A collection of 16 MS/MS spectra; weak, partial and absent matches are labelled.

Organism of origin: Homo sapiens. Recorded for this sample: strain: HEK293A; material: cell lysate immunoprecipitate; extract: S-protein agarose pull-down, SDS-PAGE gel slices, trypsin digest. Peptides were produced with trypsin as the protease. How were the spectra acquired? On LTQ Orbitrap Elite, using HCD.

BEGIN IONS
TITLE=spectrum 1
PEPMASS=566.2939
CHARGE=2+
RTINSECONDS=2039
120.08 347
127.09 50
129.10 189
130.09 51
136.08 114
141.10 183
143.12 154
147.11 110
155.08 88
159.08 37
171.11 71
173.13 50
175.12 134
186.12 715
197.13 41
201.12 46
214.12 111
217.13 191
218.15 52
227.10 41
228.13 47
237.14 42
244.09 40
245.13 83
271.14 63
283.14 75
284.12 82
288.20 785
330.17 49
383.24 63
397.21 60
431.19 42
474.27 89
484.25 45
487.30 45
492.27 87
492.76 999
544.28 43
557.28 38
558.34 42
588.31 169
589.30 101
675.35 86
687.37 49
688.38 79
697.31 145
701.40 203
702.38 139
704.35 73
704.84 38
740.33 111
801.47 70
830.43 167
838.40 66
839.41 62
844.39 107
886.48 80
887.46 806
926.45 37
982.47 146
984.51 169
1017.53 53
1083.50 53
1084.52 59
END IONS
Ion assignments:
mz,ion
175.12,y1
288.20,y2
474.27,y4
588.31,y5
701.40,y6
830.43,y7
887.46,y8
984.51,y9
492.76,y9 2+
245.13,b2
431.19,b4
544.28,b5
844.39,b8
217.13,a2
557.28,parent-H2O 2+
127.09,int PG-CO
155.08,int PG
228.13,int LN
284.12,int PGQ[Deamidated]
397.21,int PGQ[Deamidated]L
120.08,immonium F
Peptide call: FPGQ[Deamidated]LNADLR, 0.98
Modifications: deamidation on Q4 | Share of listed intensity explained: 54% | Cleavages seen: 8 of 9 | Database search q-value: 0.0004 | Observed mass: 1130.573 Da

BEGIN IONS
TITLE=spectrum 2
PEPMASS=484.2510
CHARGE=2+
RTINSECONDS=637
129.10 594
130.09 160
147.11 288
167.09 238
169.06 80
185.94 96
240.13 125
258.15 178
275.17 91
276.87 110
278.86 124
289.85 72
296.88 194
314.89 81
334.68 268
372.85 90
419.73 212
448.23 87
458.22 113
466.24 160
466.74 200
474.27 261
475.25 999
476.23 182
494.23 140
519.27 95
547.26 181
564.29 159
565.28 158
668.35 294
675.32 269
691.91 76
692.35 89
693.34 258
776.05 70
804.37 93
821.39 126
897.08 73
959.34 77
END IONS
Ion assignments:
mz,ion
147.11,y1
275.17,y2
474.27,y4
668.35,y5
334.68,y5 2+
419.73,y7 2+
494.23,b4
565.28,b5
693.34,b6
821.39,b7
129.10,y1-H2O
130.09,y1-NH3
258.15,y2-NH3
169.06,b2-H2O
476.23,b4-H2O
547.26,b5-H2O
675.32,b6-H2O
804.37,b7-NH3
466.24,a4
475.25,parent-H2O 2+
Peptide call: EGIH[Carbamidomethyl]AQQK, 0.75 or other, 0.25
Observed mass: 966.487 Da

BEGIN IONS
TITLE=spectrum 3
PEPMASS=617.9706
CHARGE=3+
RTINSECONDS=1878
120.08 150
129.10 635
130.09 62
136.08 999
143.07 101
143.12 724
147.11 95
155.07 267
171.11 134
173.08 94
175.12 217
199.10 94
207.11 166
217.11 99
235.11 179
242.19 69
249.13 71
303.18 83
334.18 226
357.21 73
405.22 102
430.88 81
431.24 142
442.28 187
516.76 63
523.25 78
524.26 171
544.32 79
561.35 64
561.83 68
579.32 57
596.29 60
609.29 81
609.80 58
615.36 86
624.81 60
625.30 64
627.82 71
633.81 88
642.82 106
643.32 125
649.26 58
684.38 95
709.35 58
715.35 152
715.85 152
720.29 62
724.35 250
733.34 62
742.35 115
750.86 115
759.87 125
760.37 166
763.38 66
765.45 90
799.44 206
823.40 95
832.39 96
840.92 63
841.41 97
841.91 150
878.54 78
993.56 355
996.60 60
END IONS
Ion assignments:
mz,ion
175.12,y1
303.18,y2
431.24,y3
544.32,y4
615.36,y5
799.44,y7
642.82,y11 2+
724.35,y12 2+
759.87,y13 2+
841.41,y14 2+
171.11,b2
334.18,b3
405.22,b4
625.30,b6
684.38,y6-H2O
633.81,y11-H2O 2+
715.35,y12-H2O 2+
715.85,y12-NH3 2+
750.86,y13-H2O 2+
832.39,y14-H2O 2+
143.12,a2
207.11,int YA-CO
235.11,int YA
120.08,immonium F
136.08,immonium Y
643.32,y11 2+ iso1
841.91,y14 2+ iso1
Peptide call: GIYAYGFEKPSAIQQR with an aluminium ion in place of three protons (+23.958 Da); the site is not settled, 0.90
Observed mass: 1850.890 Da

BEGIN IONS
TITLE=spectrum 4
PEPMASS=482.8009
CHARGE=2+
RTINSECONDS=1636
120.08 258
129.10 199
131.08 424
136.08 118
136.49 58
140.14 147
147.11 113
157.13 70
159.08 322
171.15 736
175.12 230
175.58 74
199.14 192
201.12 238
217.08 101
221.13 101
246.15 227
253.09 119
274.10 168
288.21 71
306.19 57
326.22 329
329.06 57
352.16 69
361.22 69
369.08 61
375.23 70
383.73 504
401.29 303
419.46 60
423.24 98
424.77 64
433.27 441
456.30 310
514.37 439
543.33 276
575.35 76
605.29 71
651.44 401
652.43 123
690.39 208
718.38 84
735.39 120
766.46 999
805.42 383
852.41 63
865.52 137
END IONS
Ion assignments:
mz,ion
175.12,y1
288.21,y2
401.29,y3
514.37,y4
651.44,y5
326.22,y5 2+
766.46,y6
383.73,y6 2+
865.52,y7
433.27,y7 2+
199.14,b2
171.15,a2
253.09,int DH
352.16,int VDH
Peptide call: VVDHLLLR, 0.99
Modifications: none | Share of listed intensity explained: 51% | Cleavages seen: 7 of 7 | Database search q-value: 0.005 | Observed mass: 963.587 Da

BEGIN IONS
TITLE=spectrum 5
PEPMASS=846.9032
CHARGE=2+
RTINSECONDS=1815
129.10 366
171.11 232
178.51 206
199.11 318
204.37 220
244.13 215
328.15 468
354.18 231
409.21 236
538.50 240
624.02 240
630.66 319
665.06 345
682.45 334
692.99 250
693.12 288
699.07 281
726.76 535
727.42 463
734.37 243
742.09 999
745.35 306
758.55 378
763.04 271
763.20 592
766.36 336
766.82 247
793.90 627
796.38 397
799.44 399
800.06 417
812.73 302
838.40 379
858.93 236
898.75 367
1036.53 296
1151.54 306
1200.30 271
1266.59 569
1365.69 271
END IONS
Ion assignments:
mz,ion
409.21,y3
1036.53,y8
1266.59,y10
796.38,y13 2+
199.11,b2
328.15,b3
129.10,y1-H2O
244.13,y2-H2O
171.11,a2
Peptide call: TPEVDDEALEK[Carbamidomethyl]FDK, 0.45 or TPEVDDE[Carbamidomethyl]ALEKFDK, 0.15 or TPEVDDEALE[Carbamidomethyl]KFDK, 0.15 or other, 0.25
The peaks do not settle the modification site.
Observed mass: 1691.792 Da

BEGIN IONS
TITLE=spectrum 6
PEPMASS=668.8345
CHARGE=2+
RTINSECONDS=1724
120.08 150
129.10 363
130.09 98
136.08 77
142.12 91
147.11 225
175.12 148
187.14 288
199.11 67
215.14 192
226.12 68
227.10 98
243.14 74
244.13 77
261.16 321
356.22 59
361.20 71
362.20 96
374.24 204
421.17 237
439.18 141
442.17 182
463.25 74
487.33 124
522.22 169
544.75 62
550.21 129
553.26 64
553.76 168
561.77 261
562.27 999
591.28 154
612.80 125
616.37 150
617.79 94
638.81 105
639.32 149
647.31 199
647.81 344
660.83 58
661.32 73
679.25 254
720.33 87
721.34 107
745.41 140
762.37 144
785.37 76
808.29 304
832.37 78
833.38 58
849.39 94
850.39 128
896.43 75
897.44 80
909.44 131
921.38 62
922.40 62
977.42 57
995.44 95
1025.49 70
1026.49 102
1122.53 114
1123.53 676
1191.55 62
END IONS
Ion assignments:
mz,ion
147.11,y1
261.16,y2
374.24,y3
487.33,y4
616.37,y5
745.41,y6
896.43,y7
1025.49,y8
1122.53,y9
561.77,y9 2+
215.14,b2
129.10,y1-H2O
130.09,y1-NH3
244.13,y2-NH3
553.26,y9-NH3 2+
187.14,a2
356.22,int EIL
897.44,y7 iso1
Peptide call: LTPEEEEILNK and a sodium ion in place of a proton (+21.982 Da), position not fixed by the fragments, 0.90
Observed mass: 1335.654 Da

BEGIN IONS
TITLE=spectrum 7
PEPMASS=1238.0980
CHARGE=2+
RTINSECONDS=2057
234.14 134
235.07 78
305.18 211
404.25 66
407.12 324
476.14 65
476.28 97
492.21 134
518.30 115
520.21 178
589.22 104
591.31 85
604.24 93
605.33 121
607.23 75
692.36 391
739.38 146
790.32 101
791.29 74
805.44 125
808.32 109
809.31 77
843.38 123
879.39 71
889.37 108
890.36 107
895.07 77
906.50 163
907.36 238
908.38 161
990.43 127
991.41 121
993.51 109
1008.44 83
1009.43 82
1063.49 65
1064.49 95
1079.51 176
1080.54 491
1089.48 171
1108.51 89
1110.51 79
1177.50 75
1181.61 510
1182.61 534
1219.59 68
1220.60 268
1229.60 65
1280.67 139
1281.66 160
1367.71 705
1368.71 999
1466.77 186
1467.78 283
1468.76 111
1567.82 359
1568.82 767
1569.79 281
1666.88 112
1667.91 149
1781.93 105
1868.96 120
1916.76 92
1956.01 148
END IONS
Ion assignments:
mz,ion
234.14,y2
305.18,y3
404.25,y4
518.30,y5
605.33,y6
692.36,y7
805.44,y8
906.50,y9
993.51,y10
1080.54,y11
1181.61,y12
591.31,y12 2+
1280.67,y13
1367.71,y14
1466.77,y15
1567.82,y16
1666.88,y17
235.07,b2
407.12,b4
520.21,b5
607.23,b6
808.32,b8
907.36,b9
1008.44,b10
589.22,b6-H2O
791.29,b8-NH3
843.38,b9-CH4SO
889.37,b9-H2O
890.36,b9-NH3
990.43,b10-H2O
991.41,b10-NH3
1089.48,b11-H2O
1177.50,b12-NH3
1229.60,b13-CH4SO
879.39,a9
1182.61,y12 iso1
1281.66,y13 iso1
1368.71,y14 iso1
1568.82,y16 iso1
Peptide call: M[Oxidation]SGDLSSNVTVSVTSSTISSNVASK selected as M+1, 0.60 or M[Oxidation]SGDLSSN[Deamidated]VTVSVTSSTISSNVASK, 0.30
The extra dalton could be deamidation or an isotope peak.
Observed mass: 2474.181 Da (M+1 peak)

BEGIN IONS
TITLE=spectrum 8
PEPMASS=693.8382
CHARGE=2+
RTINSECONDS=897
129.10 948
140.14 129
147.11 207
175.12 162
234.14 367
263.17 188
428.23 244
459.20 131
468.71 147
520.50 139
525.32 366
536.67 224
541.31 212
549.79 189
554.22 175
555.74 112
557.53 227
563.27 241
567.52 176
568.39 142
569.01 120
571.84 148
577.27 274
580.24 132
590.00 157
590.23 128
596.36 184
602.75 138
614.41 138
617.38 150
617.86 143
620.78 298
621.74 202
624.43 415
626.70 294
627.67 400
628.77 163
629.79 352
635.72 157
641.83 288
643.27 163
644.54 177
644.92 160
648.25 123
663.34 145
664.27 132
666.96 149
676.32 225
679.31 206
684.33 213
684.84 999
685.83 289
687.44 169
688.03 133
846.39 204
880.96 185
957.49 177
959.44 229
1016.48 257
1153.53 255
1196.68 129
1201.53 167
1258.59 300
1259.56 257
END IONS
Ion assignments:
mz,ion
147.11,y1
234.14,y2
428.23,y4
541.31,y5
957.49,y8
1201.53,y10
1258.59,y11
629.79,y11 2+
590.23,b5
959.44,b8
1016.48,b9
1153.53,b10
577.27,b10 2+
620.78,b11 2+
129.10,y1-H2O
684.84,parent-H2O 2+
Peptide call: KGDEC[Carbamidomethyl]E[Methyl]LLGHSK, 0.85 or other, 0.15
Modifications: carbamidomethylation on C5 and methylation on E6 | Share of listed intensity explained: 37% | Cleavages seen: 9 of 11 | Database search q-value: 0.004 | Observed mass: 1385.662 Da

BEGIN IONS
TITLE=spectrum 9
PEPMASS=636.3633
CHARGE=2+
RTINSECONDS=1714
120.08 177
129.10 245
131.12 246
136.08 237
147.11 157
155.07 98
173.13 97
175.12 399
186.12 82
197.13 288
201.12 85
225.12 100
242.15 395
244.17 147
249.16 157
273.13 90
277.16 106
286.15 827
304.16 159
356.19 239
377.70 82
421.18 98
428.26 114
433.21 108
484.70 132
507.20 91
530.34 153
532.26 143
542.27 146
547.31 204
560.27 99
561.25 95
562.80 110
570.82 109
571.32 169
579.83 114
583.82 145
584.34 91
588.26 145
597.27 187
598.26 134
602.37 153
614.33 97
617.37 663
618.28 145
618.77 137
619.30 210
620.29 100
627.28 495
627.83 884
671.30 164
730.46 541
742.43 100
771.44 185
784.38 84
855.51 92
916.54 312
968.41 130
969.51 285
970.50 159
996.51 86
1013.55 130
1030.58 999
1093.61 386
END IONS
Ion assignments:
mz,ion
175.12,y1
530.34,y4
617.37,y5
730.46,y6
916.54,y7
1030.58,y8
579.83,y9 2+
242.15,b2
356.19,b3
542.27,b4
1013.55,y8-NH3
570.82,y9-H2O 2+
571.32,y9-NH3 2+
225.12,b2-NH3
Peptide call: IQNWLSAK[Carbamidomethyl]VR, 0.70 or other, 0.30
Observed mass: 1270.712 Da

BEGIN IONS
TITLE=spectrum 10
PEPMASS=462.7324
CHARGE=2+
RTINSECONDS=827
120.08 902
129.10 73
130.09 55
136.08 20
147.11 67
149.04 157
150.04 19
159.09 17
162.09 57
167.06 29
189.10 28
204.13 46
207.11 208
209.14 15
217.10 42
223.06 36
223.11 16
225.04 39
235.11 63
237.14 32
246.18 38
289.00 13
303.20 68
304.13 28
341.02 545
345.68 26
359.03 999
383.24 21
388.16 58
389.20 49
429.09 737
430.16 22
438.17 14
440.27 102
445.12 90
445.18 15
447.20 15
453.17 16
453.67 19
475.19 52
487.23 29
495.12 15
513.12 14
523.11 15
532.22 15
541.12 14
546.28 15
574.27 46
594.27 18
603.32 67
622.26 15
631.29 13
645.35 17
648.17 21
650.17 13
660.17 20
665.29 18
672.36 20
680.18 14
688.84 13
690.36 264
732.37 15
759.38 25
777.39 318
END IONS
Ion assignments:
mz,ion
147.11,y1
246.18,y2
440.27,y3
603.32,y4
690.36,y5
345.68,y5 2+
777.39,y6
389.20,y6 2+
235.11,b2
129.10,y1-H2O
130.09,y1-NH3
672.36,y5-H2O
759.38,y6-H2O
217.10,b2-H2O
304.13,b3-H2O
207.11,a2
120.08,immonium F
136.08,immonium Y
Peptide call: FSSYH[Carbamidomethyl]VK, 0.55 or other, 0.45
Observed mass: 923.450 Da

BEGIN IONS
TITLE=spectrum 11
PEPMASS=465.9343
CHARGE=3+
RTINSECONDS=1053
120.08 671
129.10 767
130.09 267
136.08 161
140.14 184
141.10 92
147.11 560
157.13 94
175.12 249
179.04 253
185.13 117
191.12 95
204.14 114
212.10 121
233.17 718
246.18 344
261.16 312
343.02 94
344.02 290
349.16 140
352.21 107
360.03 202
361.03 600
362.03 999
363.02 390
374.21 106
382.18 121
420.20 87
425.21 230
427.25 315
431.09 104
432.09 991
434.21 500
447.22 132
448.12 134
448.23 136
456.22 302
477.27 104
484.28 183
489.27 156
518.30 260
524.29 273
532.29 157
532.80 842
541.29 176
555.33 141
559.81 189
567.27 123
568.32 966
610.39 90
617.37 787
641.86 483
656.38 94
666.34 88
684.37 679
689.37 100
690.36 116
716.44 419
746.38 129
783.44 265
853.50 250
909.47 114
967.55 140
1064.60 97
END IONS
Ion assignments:
mz,ion
175.12,y1
518.30,y4
617.37,y5
716.44,y6
853.50,y7
427.25,y7 2+
967.55,y8
484.28,y8 2+
1064.60,y9
532.80,y9 2+
568.32,y10 2+
641.86,y11 2+
261.16,b2
524.29,y9-NH3 2+
559.81,y10-NH3 2+
233.17,a2
349.16,int PNH
420.20,int APNH
448.23,int PNHV
120.08,immonium F
Peptide call: IFAPNHVVAK[Carbamidomethyl]SR, 0.70 or other, 0.30
Observed mass: 1394.781 Da

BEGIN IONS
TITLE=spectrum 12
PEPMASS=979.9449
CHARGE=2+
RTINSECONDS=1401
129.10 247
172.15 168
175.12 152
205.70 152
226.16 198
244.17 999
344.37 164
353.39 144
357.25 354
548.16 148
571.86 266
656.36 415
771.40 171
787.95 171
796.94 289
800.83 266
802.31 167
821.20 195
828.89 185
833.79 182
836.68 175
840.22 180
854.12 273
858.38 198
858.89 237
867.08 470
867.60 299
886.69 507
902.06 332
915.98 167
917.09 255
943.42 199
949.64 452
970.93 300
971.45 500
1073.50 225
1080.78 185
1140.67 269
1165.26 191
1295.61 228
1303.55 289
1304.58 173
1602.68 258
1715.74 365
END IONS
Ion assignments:
mz,ion
244.17,y2
357.25,y3
656.36,y6
771.40,y7
1295.61,y11
1073.50,b8
1303.55,b10
1602.68,b13
1715.74,b14
858.38,b14 2+
129.10,y1-H2O
226.16,y2-H2O
970.93,parent-H2O 2+
971.45,parent-NH3 2+
Peptide call: NEC[Carbamidomethyl]FLSH[Carbamidomethyl]KDDSPDLPK, 0.20 or NEC[Carbamidomethyl]FLSHK[Carbamidomethyl]DDSPDLPK, 0.15 or other, 0.65
The peaks do not settle the modification site.
Observed mass: 1957.875 Da

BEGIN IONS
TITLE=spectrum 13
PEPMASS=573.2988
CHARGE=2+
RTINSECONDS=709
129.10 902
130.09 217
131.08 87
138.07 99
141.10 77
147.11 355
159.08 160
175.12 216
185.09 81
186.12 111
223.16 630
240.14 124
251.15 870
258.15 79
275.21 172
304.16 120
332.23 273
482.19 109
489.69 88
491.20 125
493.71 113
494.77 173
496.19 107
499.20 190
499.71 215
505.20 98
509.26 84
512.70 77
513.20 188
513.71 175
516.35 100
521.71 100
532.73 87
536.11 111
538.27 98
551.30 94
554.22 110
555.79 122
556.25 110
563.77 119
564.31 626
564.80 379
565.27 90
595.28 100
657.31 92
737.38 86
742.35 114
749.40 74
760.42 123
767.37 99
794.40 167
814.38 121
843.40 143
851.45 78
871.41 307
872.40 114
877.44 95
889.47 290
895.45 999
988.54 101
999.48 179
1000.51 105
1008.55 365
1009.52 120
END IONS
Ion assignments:
mz,ion
147.11,y1
332.23,y2
737.38,y5
794.40,y6
895.45,y7
1008.55,y8
251.15,b2
538.27,b5
814.38,b7
999.48,b8
129.10,y1-H2O
130.09,y1-NH3
877.44,y7-H2O
223.16,a2
564.31,parent-H2O 2+
564.80,parent-NH3 2+
131.08,int TG-CO
159.08,int TG
Peptide call: HLTGEFEK[Carbamidomethyl]K, 0.40 or HLTGE[Carbamidomethyl]FEKK, 0.30 or other, 0.30
The peaks do not settle the modification site.
Observed mass: 1144.583 Da

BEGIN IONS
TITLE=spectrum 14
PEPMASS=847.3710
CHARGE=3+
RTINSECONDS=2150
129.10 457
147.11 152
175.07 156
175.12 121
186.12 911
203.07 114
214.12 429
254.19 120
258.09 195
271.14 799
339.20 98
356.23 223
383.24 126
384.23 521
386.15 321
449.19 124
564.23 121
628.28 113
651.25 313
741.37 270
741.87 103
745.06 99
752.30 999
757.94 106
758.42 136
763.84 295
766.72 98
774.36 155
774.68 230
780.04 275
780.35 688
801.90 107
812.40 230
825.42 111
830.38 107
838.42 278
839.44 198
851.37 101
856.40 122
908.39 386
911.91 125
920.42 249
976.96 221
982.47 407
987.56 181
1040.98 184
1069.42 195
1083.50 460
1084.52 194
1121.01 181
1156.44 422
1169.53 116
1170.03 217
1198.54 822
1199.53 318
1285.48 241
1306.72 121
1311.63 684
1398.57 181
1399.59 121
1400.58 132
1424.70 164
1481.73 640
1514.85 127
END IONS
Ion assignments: nothing assigned
Peptide call: not identified
Observed mass: 2539.091 Da

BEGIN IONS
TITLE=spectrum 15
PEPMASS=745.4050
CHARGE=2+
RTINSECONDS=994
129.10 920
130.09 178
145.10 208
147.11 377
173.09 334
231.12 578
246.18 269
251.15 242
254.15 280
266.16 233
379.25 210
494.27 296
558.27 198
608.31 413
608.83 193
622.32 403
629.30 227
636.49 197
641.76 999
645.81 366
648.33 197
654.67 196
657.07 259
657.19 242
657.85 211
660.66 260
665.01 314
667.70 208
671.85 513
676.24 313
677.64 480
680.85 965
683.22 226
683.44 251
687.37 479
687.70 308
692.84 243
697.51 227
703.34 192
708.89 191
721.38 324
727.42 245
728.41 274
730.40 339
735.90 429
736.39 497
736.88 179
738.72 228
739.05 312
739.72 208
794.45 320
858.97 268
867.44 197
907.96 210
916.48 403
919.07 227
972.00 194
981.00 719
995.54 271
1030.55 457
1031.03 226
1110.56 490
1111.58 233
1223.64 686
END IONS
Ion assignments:
mz,ion
147.11,y1
246.18,y2
867.44,y7
995.54,y8
1110.56,y9
1223.64,y10
680.85,y11 2+
266.16,b2
379.25,b3
494.27,b4
622.32,b10 2+
671.85,b11 2+
129.10,y1-H2O
130.09,y1-NH3
703.34,y6-NH3
735.90,parent-H2O 2+
736.39,parent-NH3 2+
Peptide call: KHLDKFSSYHVK selected as M+1, 0.99
Modifications: none | Share of listed intensity explained: 33% | Cleavages seen: 7 of 11 | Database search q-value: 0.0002 | Observed mass: 1488.795 Da (M+1 peak)

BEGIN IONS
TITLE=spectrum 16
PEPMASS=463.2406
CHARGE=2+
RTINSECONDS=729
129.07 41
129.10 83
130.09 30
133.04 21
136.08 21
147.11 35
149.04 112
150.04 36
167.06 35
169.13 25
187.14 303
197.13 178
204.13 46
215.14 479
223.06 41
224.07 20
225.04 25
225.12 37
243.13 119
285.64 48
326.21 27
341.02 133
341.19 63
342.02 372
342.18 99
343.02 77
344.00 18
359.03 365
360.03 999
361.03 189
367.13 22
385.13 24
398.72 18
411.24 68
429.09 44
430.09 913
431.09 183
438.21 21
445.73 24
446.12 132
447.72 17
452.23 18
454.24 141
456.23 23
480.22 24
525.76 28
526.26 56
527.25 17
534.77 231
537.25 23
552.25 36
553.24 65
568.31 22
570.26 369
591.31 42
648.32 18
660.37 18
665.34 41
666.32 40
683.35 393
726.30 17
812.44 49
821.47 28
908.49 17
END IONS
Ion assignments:
mz,ion
147.11,y1
204.13,y2
341.19,y3
570.26,y5
285.64,y5 2+
683.35,y6
342.18,y6 2+
398.72,y7 2+
243.13,b2
129.10,y1-H2O
130.09,y1-NH3
438.21,y4-H2O
553.24,y5-NH3
666.32,y6-NH3
225.12,b2-H2O
215.14,a2
454.24,parent-H2O 2+
480.22,int LNN[Deamidated]H
Peptide call: EILNN[Deamidated]HGK, 0.70 or EILN[Deamidated]NHGK, 0.25
The peaks do not settle the modification site.
Observed mass: 924.467 Da